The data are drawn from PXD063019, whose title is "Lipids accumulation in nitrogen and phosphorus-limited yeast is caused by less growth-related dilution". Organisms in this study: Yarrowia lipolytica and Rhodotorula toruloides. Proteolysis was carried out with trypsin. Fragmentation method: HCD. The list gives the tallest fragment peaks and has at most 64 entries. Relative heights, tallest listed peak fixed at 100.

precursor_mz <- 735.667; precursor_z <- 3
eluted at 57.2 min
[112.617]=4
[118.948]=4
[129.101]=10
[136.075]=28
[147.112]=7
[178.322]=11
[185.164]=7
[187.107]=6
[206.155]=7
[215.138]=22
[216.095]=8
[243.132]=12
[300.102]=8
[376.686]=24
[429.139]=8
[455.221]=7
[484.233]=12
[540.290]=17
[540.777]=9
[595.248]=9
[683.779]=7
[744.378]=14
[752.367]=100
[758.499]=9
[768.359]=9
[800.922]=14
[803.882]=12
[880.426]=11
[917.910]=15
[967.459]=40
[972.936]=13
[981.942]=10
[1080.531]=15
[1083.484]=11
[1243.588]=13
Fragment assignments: 136.075 = immonium Y, 215.138 = a2, 216.095 = int SQ, 243.132 = b2, 300.102 = int C[+125.0477]A, 376.686 = y6++, 484.233 = y8++, 540.290 = y4, 540.777 = y9++, 752.367 = y6, 768.359 = y12++, 803.882 = y13++, 880.426 = y7, 917.910 = y14++, 967.459 = y8, 972.936 = y15-H2O++, 981.942 = y15++, 1080.531 = y9, 1243.588 = y10
Best hit: LEQC[+125.0477]AEYYLSQPDVHER [99%]
Modifications: N-ethylmaleimide on C4
Formula: C96H141N25O33S
Calculated mass: 2203.9844 Da
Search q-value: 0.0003
Species: Rhodotorula toruloides
Precursor neutral mass: 2203.979 Da